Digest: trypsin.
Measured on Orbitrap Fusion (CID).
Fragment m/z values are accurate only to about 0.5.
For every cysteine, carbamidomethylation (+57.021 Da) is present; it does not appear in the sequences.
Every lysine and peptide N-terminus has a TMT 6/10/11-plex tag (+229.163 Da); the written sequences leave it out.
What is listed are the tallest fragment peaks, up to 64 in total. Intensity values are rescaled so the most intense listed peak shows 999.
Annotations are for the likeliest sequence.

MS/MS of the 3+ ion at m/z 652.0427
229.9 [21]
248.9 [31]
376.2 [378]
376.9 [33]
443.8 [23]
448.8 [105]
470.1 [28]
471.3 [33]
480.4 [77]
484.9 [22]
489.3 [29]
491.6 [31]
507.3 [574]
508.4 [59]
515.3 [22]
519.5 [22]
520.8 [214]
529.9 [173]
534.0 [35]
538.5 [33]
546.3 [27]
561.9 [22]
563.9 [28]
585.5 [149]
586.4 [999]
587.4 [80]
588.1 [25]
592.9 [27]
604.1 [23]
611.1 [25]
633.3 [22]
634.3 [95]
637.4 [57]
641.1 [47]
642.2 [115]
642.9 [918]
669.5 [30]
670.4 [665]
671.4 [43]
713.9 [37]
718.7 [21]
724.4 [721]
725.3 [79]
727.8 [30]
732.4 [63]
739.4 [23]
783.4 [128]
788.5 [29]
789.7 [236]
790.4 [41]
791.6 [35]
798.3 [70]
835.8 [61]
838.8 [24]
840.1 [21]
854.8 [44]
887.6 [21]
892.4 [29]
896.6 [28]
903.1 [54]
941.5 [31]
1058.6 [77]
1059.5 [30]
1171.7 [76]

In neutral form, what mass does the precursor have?
1953.106 Da = 3 × (m/z − 1.00728).

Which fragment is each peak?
{"376.2": "y1", "448.8": "y5++", "507.3": "y2", "508.4": "y2 isotope", "520.8": "b7-H2O++", "529.9": "b7++", "586.4": "b8++", "634.3": "b9-H2O++ or b9-NH3++", "642.9": "b9++", "670.4": "y3", "671.4": "y3 isotope", "724.4": "b10++", "739.4": "b4-H2O", "783.4": "y4", "789.7": "y11-H2O++ or b11++", "896.6": "y5", "941.5": "b6-H2O", "1058.6": "b7", "1059.5": "b7 isotope", "1171.7": "b8"}

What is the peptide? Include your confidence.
{"EWVLDSVILYMK": "99%"}

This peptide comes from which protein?
Intraflagellar transport protein 122 homolog (PAPYR_6413, A0ABQ8UJX9), residues 510 to 521.